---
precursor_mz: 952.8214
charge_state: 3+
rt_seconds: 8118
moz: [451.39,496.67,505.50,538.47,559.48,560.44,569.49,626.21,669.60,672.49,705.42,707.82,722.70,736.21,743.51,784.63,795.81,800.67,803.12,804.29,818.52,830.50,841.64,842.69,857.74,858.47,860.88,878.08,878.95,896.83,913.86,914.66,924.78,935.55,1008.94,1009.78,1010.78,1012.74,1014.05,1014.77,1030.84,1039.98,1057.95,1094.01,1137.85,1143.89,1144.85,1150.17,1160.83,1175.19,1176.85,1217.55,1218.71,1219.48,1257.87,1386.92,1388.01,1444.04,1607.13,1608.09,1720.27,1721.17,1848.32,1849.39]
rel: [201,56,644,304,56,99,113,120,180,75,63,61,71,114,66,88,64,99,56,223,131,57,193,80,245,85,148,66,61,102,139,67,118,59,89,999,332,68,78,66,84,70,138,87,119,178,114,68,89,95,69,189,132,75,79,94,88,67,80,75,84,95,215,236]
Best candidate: QEGLMIASSLLNEGYLQPAGDMSK[TMTpro]
Probability correct: 99%
Lower-ranked matches: none close
Mods: a TMTpro tag on K24; Calculated mass: 2855.4370 Da; Share of listed intensity explained: 76%; Backbone bonds with an ion: 17 of 23; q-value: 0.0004; Source protein: Pleckstrin (PLEK, P08567); Species: Homo sapiens
Marked peaks: y1 at 451.39, y2 at 538.47, y3 at 669.60, y4 at 784.63, y5 at 841.64, y7 at 1009.78, y7^2+ at 505.50, y8 at 1137.85, y8^2+ at 569.49, y9^2+ at 626.21, y10^2+ at 707.82, y11^2+ at 736.21, y12^2+ at 800.67, y13^2+ at 857.74, y17^2+ at 1057.95, b5 at 559.48, b6 at 672.49, b7 at 743.51, b8 at 830.50, b10 at 1030.84, b11 at 1143.89, b12 at 1257.87, b13 at 1386.92, b14 at 1444.04, b14^2+ at 722.70, b15 at 1607.13, b15^2+ at 804.29, b16 at 1720.27, b16^2+ at 860.88, b17 at 1848.32, b17^2+ at 924.78, b19^2+ at 1008.94, b10-18 at 1012.74, y5 13C at 842.69, y7 13C at 1010.78, b11 13C at 1144.85, b13 13C at 1388.01, b15 13C at 1608.09, b16 13C at 1721.17, b17 13C at 1849.39

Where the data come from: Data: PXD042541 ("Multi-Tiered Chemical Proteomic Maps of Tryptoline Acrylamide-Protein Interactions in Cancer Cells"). Species sampled: Homo sapiens. Recorded for this sample: strain: Ramos; material: cells. Cleaved with trypsin. Method used for fragmentation: CID. MS2 resolution: low (0.5 m/z tolerance).